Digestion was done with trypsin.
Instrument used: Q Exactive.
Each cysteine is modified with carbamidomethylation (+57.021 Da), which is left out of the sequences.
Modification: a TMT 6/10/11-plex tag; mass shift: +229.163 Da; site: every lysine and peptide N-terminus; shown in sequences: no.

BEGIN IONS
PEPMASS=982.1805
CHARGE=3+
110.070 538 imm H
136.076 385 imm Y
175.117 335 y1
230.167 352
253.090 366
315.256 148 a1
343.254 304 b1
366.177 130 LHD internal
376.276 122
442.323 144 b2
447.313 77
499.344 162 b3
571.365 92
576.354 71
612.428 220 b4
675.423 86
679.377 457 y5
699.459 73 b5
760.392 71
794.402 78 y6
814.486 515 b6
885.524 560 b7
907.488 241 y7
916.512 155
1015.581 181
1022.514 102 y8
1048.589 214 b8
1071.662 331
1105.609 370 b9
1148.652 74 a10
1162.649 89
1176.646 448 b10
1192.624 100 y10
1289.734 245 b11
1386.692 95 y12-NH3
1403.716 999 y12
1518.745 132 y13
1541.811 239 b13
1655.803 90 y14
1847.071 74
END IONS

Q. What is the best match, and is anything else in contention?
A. IVGISDAYGALHDPNGLDIDYLLDR (99%)

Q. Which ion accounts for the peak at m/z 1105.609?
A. At m/z 1105.609: b9, corresponding to the first 9 residues (IVGISDAYG), charge 1+.

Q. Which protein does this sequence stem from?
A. NAD-specific glutamate dehydrogenase (gluD, Q99VD0), residues 237 to 261.

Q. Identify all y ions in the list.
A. y1, y5, y6, y7, y8, y10, y12, y13 and y14.